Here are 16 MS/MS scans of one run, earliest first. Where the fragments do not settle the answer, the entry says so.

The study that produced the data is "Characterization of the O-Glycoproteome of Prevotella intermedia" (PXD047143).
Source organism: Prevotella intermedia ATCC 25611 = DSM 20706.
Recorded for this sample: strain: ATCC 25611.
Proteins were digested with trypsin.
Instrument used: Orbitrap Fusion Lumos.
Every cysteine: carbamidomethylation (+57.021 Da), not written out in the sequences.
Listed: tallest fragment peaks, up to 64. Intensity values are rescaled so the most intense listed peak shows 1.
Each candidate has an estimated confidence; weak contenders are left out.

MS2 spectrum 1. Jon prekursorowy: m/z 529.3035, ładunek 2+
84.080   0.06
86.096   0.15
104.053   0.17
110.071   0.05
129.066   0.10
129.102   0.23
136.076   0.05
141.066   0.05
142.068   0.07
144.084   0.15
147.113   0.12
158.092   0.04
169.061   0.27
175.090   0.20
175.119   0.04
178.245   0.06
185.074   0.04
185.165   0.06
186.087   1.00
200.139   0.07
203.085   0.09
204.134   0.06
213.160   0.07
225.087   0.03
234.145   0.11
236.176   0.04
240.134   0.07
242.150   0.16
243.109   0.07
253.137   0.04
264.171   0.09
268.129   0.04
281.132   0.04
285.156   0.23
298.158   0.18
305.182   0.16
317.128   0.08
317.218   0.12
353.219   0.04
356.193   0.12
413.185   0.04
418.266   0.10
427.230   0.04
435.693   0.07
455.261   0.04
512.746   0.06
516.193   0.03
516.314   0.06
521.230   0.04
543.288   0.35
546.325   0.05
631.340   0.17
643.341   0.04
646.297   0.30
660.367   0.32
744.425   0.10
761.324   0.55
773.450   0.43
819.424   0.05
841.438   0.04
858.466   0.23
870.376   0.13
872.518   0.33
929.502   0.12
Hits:
- GQVLNQIASK 99%
Mods: none
Formula: C45H80N14O15
Cleavages seen: 8 of 9
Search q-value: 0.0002
Peaks accounted for:
147.11: y1
234.15: y2
305.18: y3
418.27: y4
546.33: y5
660.37: y6
773.45: y7
872.52: y8
186.09: b2
285.16: b3
129.10: y1-H2O
643.34: y6-NH3
169.06: b2-NH3
268.13: b3-NH3
158.09: a2
356.19: internal LNQ
427.23: internal NQIA
455.26: internal QVLN
84.08: Imm-K-NH3
86.10: Imm-L/I

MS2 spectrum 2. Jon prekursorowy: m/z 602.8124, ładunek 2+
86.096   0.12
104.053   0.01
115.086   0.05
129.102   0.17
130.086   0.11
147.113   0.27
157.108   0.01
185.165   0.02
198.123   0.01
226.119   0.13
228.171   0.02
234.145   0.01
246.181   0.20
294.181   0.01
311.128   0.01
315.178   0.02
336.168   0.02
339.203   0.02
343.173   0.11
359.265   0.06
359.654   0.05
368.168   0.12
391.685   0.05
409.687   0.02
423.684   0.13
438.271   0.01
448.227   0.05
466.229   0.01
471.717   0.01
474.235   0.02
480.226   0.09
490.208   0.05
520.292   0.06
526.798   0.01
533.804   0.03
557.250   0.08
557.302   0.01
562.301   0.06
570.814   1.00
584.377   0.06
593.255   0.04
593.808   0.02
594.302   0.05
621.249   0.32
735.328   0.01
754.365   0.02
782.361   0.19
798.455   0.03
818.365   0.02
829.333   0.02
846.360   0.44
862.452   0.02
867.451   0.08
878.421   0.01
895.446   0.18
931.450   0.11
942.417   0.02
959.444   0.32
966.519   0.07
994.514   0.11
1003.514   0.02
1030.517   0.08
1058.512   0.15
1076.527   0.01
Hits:
- RADM[Oxidation]MPQLVK 95%
Mods: oxidation on M4
Formula: C50H89N15O15S2
Cleavages seen: 7 of 9
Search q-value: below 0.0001
Peaks accounted for:
147.11: y1
246.18: y2
359.27: y3
584.38: y5
862.45: y7
343.17: b3
490.21: b4
621.25: b5
311.13: b5++
359.65: b6++
846.36: b7
423.68: b7++
959.44: b8
480.23: b8++
1058.51: b9
129.10: y1-H2O
130.09: y1-NH3
228.17: y2-H2O
798.46: y7-CH4SO
557.25: b5-CH4SO
782.36: b7-CH4SO
829.33: b7-NH3
895.45: b8-CH4SO
942.42: b8-NH3
471.72: b8-NH3++
994.51: b9-CH4SO
315.18: a3
593.26: a5
818.37: a7
931.45: a8
1030.52: a9
570.81: precursor-CH4SO++
593.81: precursor-H2O++
594.30: precursor-NH3++
198.12: internal PQ-CO
226.12: internal PQ
339.20: internal PQL
438.27: internal PQLV
86.10: Imm-L/I
104.05: Imm-M

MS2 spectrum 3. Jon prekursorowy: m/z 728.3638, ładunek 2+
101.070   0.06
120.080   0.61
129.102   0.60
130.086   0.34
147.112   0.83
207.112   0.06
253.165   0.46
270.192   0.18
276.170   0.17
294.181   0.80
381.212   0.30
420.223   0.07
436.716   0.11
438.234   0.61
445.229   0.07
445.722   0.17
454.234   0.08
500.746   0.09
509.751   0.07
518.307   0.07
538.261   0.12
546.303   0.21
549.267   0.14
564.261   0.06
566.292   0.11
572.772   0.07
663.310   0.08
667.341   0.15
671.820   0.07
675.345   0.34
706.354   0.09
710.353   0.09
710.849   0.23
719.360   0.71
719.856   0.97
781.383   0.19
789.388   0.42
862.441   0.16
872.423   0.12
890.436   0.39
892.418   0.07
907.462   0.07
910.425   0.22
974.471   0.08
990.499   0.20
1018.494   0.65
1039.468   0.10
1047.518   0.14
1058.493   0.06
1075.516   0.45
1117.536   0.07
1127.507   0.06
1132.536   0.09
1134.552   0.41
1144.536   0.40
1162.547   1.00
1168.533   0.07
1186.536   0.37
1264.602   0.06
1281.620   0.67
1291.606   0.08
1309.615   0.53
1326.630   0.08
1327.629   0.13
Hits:
- LRFEENTQGSFK 99%
Mods: none
Formula: C64H98N18O21
Cleavages seen: 11 of 11
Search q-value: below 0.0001
Peaks accounted for:
147.11: y1
294.18: y2
381.21: y3
438.23: y4
566.29: y5
667.34: y6
781.38: y7
910.43: y8
1039.47: y9
1186.54: y10
671.82: y11++
270.19: b2
546.30: b4
675.35: b5
789.39: b6
890.44: b7
445.72: b7++
1018.49: b8
509.75: b8++
1075.52: b9
538.26: b9++
1162.55: b10
1309.62: b11
129.10: y1-H2O
130.09: y1-NH3
276.17: y2-H2O
420.22: y4-H2O
549.27: y5-NH3
892.42: y8-H2O
1168.53: y10-H2O
663.31: y11-NH3++
253.17: b2-NH3
872.42: b7-H2O
436.72: b7-H2O++
500.75: b8-H2O++
1058.49: b9-NH3
1144.54: b10-H2O
572.77: b10-H2O++
1291.61: b11-H2O
518.31: a4
862.44: a7
990.50: a8
1047.52: a9
1134.55: a10
1281.62: a11
719.36: precursor-H2O++
719.86: precursor-NH3++
101.07: Imm-Q
120.08: Imm-F

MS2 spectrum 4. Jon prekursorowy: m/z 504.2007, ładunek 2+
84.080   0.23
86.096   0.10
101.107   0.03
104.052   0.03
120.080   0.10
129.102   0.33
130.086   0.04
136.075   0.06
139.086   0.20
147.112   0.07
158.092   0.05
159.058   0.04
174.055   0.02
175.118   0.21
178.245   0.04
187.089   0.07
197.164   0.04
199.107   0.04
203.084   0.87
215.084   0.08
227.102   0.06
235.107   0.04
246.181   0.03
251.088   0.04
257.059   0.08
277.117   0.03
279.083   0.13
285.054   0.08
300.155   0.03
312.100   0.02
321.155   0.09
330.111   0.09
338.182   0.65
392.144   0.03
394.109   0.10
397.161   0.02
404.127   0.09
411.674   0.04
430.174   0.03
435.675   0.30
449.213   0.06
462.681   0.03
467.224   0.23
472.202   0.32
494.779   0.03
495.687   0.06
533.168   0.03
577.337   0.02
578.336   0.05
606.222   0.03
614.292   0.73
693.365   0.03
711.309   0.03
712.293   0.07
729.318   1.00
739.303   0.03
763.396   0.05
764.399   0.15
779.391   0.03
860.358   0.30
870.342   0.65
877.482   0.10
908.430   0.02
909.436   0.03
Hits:
- M[Oxidation]MDFEYR 98%
Mods: oxidation on M1
Formula: C43H62N10O14S2
Cleavages seen: 6 of 6
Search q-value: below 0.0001
Peaks accounted for:
175.12: y1
338.18: y2
467.22: y3
614.29: y4
729.32: y5
860.36: y6
279.08: b2
394.11: b3
158.09: y1-NH3
321.16: y2-NH3
449.21: y3-H2O
711.31: y5-H2O
712.29: y5-NH3
215.08: b2-CH4SO
330.11: b3-CH4SO
606.22: b5-CH4SO
251.09: a2
472.20: precursor-CH4SO++
495.69: precursor-NH3++
277.12: internal FE
392.14: internal DFE
104.05: Imm-M
120.08: Imm-F
136.08: Imm-Y

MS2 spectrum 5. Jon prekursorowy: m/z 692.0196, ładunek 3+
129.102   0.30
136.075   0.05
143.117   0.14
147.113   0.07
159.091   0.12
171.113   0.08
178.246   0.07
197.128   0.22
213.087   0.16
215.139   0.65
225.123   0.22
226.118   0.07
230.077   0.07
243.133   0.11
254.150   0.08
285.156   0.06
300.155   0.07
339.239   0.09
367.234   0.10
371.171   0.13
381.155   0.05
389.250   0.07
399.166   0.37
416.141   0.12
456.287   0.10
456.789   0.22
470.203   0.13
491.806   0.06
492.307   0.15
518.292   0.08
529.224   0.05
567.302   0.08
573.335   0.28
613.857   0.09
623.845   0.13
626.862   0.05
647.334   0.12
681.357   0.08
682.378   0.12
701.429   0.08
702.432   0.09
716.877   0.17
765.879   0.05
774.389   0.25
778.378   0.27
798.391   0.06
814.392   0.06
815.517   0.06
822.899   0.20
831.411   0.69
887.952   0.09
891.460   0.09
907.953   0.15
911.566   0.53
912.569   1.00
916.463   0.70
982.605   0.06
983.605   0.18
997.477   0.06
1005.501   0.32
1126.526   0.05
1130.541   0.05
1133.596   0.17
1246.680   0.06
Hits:
- ELGLNDADIKNLMEENKK 99%
Mods: none
Formula: C87H148N24O32S
Cleavages seen: 15 of 17
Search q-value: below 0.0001
Peaks accounted for:
147.11: y1
389.25: y3
518.29: y4
647.33: y5
778.38: y6
891.46: y7
1005.50: y8
1133.60: y9
567.30: y9++
1246.68: y10
623.85: y10++
681.36: y11++
716.88: y12++
774.39: y13++
831.41: y14++
887.95: y15++
916.46: y16++
243.13: b2
300.16: b3
129.10: y1-H2O
765.88: y13-NH3++
822.90: y14-NH3++
907.95: y16-NH3++
225.12: b2-H2O
215.14: a2
143.12: internal LG-CO
171.11: internal LG
230.08: internal ND
285.16: internal GLN
416.14: internal NDAD

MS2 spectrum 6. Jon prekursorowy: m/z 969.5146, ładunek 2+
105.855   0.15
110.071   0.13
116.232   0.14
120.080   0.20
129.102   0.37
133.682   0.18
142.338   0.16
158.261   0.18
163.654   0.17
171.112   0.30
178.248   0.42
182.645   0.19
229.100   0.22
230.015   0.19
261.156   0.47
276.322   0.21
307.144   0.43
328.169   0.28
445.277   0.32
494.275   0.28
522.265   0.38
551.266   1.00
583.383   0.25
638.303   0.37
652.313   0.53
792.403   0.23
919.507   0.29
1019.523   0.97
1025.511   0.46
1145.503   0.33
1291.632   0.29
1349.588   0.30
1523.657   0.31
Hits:
- EAIAHAQAAGVPMVFAINK 90%
Mods: none
Formula: C87H140N24O24S
Cleavages seen: 5 of 18
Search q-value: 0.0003
Peaks accounted for:
261.16: y2
445.28: y4
919.51: y8
522.27: b5
792.40: b8
1019.52: b11
129.10: y1-H2O
494.28: a5
328.17: internal VPM
110.07: Imm-H
120.08: Imm-F

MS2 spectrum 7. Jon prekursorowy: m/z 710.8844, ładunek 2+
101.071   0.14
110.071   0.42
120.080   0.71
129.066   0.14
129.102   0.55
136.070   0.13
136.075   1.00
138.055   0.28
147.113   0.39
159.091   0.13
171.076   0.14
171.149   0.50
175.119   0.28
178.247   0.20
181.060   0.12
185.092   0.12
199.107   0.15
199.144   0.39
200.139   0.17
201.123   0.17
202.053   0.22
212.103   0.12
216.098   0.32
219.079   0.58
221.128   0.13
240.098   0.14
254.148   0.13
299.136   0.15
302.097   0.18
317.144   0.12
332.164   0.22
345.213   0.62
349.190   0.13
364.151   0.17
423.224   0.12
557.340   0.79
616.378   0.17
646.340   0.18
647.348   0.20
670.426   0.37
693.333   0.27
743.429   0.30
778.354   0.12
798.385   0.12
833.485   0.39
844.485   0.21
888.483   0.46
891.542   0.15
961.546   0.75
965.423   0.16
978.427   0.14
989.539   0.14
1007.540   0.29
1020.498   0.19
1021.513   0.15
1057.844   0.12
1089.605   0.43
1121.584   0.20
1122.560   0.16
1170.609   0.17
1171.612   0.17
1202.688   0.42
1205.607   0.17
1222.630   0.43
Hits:
- AM[Oxidation]LQQYLPSVVR 99%
Mods: oxidation on M2
Formula: C63H105N17O18S
Cleavages seen: 7 of 11
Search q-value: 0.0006
Peaks accounted for:
175.12: y1
557.34: y5
670.43: y6
833.49: y7
961.55: y8
1089.61: y9
1202.69: y10
219.08: b2
332.16: b3
101.07: Imm-Q
136.08: Imm-Y

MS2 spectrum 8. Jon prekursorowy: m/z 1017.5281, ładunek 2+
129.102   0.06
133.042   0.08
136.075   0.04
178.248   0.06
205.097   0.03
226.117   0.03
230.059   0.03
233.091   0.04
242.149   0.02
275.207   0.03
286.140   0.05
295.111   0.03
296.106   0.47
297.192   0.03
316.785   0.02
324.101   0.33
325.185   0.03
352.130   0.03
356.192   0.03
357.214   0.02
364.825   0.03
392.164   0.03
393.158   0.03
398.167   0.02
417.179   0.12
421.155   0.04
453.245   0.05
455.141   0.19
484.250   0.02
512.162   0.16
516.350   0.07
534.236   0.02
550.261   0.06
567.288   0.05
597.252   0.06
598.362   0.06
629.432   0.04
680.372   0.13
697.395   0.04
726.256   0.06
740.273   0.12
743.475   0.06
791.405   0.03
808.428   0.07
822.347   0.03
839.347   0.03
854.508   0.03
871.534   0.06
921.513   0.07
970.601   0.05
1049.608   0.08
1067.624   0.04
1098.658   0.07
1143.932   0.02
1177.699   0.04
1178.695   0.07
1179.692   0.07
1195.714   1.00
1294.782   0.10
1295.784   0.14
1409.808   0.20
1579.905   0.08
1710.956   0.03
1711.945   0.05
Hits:
- CYMGIDVPGAVQNIQLKK 99%
Mods: only the fixed ones
Formula: C89H148N24O26S2
Cleavages seen: 13 of 17
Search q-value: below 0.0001
Peaks accounted for:
275.21: y2
516.35: y4
629.43: y5
743.48: y6
871.53: y7
970.60: y8
1098.66: y10
1195.71: y11
598.36: y11++
1294.78: y12
1409.81: y13
1579.91: y15
1710.96: y16
324.10: b2
455.14: b3
512.16: b4
740.27: b6
839.35: b7
129.10: y1-H2O
854.51: y7-NH3
1178.70: y11-NH3
133.04: a1
296.11: a2
226.12: internal PGA
242.15: internal IQ
286.14: internal GID
295.11: internal YM
325.19: internal VPGA
352.13: internal YMG
356.19: internal QNI
417.18: internal MGID
453.25: internal PGAVQ
484.25: internal QNIQ
567.29: internal PGAVQN
136.08: Imm-Y
1179.69: y11-NH3 13C
1295.78: y12 13C
1711.95: y16 13C

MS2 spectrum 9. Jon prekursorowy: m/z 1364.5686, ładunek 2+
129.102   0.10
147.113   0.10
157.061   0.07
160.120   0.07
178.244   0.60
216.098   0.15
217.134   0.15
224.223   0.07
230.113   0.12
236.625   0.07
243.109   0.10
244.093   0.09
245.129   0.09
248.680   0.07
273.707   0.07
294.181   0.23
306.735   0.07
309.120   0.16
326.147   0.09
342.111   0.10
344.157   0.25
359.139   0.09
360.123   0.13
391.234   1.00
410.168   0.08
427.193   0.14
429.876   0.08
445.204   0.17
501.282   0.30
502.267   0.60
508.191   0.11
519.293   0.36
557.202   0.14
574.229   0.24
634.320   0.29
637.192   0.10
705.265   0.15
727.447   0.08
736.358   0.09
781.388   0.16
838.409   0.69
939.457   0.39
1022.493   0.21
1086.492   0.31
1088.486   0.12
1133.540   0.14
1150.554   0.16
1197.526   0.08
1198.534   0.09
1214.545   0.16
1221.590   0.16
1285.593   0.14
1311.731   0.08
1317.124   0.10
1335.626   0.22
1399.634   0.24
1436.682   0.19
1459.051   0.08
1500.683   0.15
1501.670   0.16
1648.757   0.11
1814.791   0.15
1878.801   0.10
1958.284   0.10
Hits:
- TNQTM[Oxidation]MQDDFTNAQM[Oxidation]TGFDQPFK 85%
- TNQTMM[Oxidation]QDDFTNAQM[Oxidation]TGFDQPFK 10%
Mods: oxidation on M5 and oxidation on M15
Formula: C114H170N30O42S3
Cleavages seen: 16 of 22
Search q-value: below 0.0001
Peaks accounted for (top candidate):
147.11: y1
294.18: y2
391.23: y3
519.29: y4
634.32: y5
781.39: y6
838.41: y7
939.46: y8
1086.49: y9
1214.55: y10
1285.59: y11
1399.63: y12
1500.68: y13
216.10: b2
344.16: b3
445.20: b4
129.10: y1-H2O
501.28: y4-H2O
502.27: y4-NH3
1022.49: y9-CH4SO
1150.55: y10-CH4SO
1197.53: y10-NH3
1221.59: y11-CH4SO
1335.63: y12-CH4SO
1436.68: y13-CH4SO
326.15: b3-H2O
427.19: b4-H2O
574.23: b5-H2O
705.27: b6-H2O
217.13: internal PF-CO
230.11: internal QT
243.11: internal NQ
244.09: internal QD
245.13: internal PF
508.19: internal QTM[Oxidation]M
1198.53: y10-NH3 13C

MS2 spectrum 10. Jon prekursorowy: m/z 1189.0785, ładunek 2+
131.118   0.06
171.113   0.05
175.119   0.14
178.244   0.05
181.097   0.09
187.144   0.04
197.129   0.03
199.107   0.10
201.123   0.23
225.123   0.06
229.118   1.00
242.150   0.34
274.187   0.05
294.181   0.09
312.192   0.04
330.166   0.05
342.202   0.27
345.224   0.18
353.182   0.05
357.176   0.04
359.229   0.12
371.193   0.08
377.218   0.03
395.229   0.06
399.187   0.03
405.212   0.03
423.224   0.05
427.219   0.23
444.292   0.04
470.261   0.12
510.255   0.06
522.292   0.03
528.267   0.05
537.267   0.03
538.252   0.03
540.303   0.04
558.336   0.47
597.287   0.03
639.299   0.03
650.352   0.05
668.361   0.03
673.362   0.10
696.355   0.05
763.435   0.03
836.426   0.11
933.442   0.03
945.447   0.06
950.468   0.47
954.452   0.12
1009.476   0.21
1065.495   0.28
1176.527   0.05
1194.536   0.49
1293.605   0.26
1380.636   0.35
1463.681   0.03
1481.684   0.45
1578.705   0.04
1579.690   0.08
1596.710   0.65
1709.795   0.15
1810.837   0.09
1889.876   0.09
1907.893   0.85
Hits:
- IENLPIPFVCCASDIVSGTER 75%
- IENLPIPFCVCASDIVSGTER 10%
Peaks accounted for (top candidate):
175.12: y1
405.21: y3
1194.54: y11
1810.84: y16
1907.89: y17
954.45: y17++
357.18: b3
470.26: b4
1176.53: y11-H2O
1889.88: y17-H2O
225.12: b2-H2O

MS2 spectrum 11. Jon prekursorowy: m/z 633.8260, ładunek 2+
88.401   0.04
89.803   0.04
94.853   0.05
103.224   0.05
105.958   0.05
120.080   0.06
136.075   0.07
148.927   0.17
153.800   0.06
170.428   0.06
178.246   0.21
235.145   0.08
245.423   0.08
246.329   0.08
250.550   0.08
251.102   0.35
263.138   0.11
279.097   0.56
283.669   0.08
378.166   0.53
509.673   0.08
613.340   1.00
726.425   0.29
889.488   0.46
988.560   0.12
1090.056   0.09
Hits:
- DYVYIPLGGNR 90%
Mods: none
Formula: C58H87N15O17
Cleavages seen: 4 of 10
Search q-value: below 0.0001
Peaks accounted for:
613.34: y6
726.43: y7
889.49: y8
988.56: y9
279.10: b2
378.17: b3
251.10: a2
235.15: internal YV-CO
263.14: internal YV
136.08: Imm-Y

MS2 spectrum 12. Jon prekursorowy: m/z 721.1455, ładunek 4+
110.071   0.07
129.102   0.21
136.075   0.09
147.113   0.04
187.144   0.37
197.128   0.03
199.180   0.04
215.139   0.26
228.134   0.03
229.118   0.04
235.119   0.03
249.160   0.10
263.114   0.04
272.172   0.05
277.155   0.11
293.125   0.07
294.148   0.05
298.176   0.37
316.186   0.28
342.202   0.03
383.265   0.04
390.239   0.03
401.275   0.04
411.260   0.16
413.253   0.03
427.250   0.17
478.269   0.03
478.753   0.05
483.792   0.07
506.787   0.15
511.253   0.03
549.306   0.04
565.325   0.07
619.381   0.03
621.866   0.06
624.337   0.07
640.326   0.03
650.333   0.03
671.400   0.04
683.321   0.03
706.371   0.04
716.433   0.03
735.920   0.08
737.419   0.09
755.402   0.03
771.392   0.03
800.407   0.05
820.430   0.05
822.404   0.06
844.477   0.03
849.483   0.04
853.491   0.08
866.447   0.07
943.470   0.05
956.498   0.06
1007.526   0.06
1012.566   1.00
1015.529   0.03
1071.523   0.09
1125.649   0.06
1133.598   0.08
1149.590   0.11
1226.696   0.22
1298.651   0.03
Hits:
- KLIYTPHIYLVELNIDGVNHAAIM[Oxidation]K 99%
Mods: oxidation on M24
Formula: C133H213N33O36S
Cleavages seen: 17 of 24
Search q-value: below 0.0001
Peaks accounted for:
147.11: y1
294.15: y2
478.27: y4
549.31: y5
800.41: y7
956.50: y9
478.75: y9++
1071.52: y10
1298.65: y12
706.37: y13++
820.43: y15++
619.38: b5
716.43: b6
853.49: b7
427.25: b7++
483.79: b8++
565.33: b9++
621.87: b10++
671.40: b11++
735.92: b12++
849.48: b14++
129.10: y1-H2O
1007.53: y10-CH4SO
342.20: internal LVE
390.24: internal LIY
110.07: Imm-H
136.08: Imm-Y
Likely co-fragmented peptide: TITIPANVELIEK, 2+, precursor 720.92. Ions: b2 215.14, b3 316.19, y7 844.48, y9 1012.57, y10 1125.65, y11 1226.70

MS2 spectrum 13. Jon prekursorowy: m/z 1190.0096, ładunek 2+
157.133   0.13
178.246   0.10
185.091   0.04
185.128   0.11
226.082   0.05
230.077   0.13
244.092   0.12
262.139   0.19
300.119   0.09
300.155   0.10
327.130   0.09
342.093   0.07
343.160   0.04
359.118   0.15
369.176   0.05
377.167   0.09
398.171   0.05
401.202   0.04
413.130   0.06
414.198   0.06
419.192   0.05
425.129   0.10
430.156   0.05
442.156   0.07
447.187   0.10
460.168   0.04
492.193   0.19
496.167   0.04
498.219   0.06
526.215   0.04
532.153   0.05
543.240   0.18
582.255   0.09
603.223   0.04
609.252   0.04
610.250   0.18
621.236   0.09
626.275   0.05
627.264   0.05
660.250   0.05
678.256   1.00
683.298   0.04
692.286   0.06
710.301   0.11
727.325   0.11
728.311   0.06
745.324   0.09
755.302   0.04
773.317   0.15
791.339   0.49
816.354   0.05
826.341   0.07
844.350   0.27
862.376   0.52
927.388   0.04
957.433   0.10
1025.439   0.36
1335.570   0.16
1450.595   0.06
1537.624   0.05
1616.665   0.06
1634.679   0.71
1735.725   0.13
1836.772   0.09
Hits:
- ALDSETTPNDFYYAIGEDDDK 99%
Mods: none
Formula: C103H147N23O42
Cleavages seen: 12 of 20
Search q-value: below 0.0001
Peaks accounted for:
262.14: y2
377.17: y3
492.19: y4
621.24: y5
678.26: y6
791.34: y7
862.38: y8
1025.44: y9
1335.57: y11
1450.60: y12
185.13: b2
300.16: b3
603.22: y5-H2O
660.25: y6-H2O
369.18: b4-H2O
498.22: b5-H2O
157.13: a2
230.08: internal ND
327.13: internal PND
398.17: internal YYA
414.20: internal TTPN

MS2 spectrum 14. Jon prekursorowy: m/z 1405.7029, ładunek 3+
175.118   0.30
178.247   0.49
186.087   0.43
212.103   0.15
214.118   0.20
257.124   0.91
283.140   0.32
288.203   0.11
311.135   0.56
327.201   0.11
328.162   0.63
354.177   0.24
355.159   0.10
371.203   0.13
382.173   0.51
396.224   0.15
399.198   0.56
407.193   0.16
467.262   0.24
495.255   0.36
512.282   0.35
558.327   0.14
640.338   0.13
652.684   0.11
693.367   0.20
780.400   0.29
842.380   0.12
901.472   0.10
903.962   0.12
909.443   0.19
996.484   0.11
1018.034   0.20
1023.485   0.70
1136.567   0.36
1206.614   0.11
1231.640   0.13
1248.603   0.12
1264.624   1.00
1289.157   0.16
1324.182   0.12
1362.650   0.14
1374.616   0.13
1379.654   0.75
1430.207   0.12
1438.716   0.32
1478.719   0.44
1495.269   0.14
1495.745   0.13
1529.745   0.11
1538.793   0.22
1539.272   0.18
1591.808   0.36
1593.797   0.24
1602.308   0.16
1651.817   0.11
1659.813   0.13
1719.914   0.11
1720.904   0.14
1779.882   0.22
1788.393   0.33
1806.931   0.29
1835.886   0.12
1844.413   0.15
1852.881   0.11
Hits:
- ANAAALQGSLDQSLNNANSNNINISKLVDQINESNQYIR 98%
Mods: none
Formula: C175H288N56O65
Cleavages seen: 23 of 38
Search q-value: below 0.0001
Peaks accounted for:
175.12: y1
288.20: y2
693.37: y5
780.40: y6
909.44: y7
1023.49: y8
1136.57: y9
1264.62: y10
1379.65: y11
1478.72: y12
1591.81: y13
1719.91: y14
1806.93: y15
903.96: y15++
1231.64: y21++
1324.18: y23++
1602.31: y28++
1659.81: y29++
1788.39: y32++
186.09: b2
257.12: b3
328.16: b4
399.20: b5
512.28: b6
640.34: b7
1593.80: y28-NH3++
1779.88: y32-NH3++
311.14: b4-NH3
382.17: b5-NH3
495.26: b6-NH3
371.20: a5
214.12: internal AAA
327.20: internal AAAL
1720.90: y14 13C

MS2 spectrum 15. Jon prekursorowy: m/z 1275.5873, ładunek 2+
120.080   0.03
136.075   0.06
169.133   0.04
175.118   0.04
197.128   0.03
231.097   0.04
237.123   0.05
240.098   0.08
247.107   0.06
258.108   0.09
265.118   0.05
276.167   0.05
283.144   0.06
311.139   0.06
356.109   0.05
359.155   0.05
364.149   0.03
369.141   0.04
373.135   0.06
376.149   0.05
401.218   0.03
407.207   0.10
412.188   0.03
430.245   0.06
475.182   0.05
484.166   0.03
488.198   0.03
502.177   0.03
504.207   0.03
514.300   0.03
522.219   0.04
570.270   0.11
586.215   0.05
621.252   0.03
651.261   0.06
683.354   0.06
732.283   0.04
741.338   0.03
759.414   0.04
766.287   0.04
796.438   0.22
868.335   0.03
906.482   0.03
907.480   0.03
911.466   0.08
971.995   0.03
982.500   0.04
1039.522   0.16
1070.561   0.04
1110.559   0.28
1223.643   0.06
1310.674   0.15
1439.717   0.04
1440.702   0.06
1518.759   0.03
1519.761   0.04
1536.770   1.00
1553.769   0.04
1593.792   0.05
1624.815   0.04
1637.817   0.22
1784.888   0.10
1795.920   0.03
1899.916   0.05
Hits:
- YTEQEDFTPESIAGADILYMTR 99%
Mods: none
Formula: C112H168N26O40S
Cleavages seen: 19 of 21
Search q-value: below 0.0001
Peaks accounted for:
175.12: y1
276.17: y2
407.21: y3
570.27: y4
683.35: y5
796.44: y6
911.47: y7
982.50: y8
1039.52: y9
1110.56: y10
1223.64: y11
1310.67: y12
1439.72: y13
1536.77: y14
1637.82: y15
1784.89: y16
1899.92: y17
265.12: b2
522.22: b4
651.26: b5
766.29: b6
1518.76: y14-H2O
247.11: b2-H2O
376.15: b3-H2O
504.21: b4-H2O
237.12: a2
231.10: internal TE
240.10: internal EQ-H2O
258.11: internal EQ
359.16: internal TEQ
364.15: internal DFT
373.14: internal QED
488.20: internal TEQE
502.18: internal EQED
120.08: Imm-F
136.08: Imm-Y
1519.76: y14-H2O 13C
Likely co-fragmented peptide: YFTPVFGLAIEGNAYFSNKPWK, 2+, precursor 1275.14. Ions: b2 311.14, b3 412.19, y3 430.25, y6 759.41, y7 906.48, y13 1553.77, y14 1624.82

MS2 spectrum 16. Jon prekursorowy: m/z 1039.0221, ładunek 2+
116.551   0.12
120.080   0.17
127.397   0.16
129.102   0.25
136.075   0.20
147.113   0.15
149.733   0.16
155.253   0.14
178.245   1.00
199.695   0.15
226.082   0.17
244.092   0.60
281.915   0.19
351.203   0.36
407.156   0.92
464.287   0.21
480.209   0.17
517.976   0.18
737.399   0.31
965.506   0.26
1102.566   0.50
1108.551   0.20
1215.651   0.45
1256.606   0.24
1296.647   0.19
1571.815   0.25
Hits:
- NEYVENILHDISWLGFK 99%
Mods: none
Formula: C97H141N23O28
Cleavages seen: 10 of 16
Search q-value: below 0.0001
Peaks accounted for:
147.11: y1
351.20: y3
464.29: y4
737.40: y6
965.51: y8
1102.57: y9
1215.65: y10
1571.82: y13
244.09: b2
407.16: b3
129.10: y1-H2O
226.08: b2-H2O
120.08: Imm-F
136.08: Imm-Y